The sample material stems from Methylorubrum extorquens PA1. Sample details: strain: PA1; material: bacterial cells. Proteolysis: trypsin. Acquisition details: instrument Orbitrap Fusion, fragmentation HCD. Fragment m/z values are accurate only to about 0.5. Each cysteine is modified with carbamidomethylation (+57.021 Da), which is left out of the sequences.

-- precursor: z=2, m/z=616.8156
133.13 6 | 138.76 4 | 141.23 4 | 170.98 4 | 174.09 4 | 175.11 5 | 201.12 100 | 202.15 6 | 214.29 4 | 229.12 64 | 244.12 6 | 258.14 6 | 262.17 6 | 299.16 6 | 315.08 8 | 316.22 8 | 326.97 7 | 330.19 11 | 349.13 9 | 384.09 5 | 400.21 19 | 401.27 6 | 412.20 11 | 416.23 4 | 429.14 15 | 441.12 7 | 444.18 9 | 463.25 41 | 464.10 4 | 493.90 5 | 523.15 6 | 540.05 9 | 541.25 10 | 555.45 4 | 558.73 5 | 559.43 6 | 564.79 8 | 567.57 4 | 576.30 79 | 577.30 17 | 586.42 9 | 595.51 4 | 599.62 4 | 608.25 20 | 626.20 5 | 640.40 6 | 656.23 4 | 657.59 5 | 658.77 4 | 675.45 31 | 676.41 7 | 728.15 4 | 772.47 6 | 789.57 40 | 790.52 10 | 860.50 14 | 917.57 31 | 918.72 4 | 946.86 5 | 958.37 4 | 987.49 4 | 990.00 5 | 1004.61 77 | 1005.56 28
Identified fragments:
y1 +R: 175.11
y2 +S: 262.17
y3 +S: 349.13
y4 +N: 463.25
y5 +I: 576.30
y6 +V: 675.45
y7 +N: 789.57
y8 +A: 860.50
y9 +G: 917.57
y10 +S: 1004.61
b2 +VE: 229.12
b3 +S: 316.22
b5 +GA: 444.18
y2-H2O: 244.12
y7-NH3: 772.47
y10-NH3: 987.49
b6-NH3: 541.25
b7-NH3: 640.40
a2: 201.12
a5: 416.23
y4+i: 464.10
y5+i: 577.30
y6+i: 676.41
y7+i: 790.52
y9+i: 918.72
y10+i: 1005.56
Call: VESGANVINSSR - confident, 99%
Precursor mass error: +0.8 ppm | Bonds covered: 10 of 11 | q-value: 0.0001 | Source protein: Elongation factor G (fusA, A9W4P8) | Position in protein: 335-346 | Protein's organism: Methylorubrum extorquens | Order not shown by the fragments: V1-E2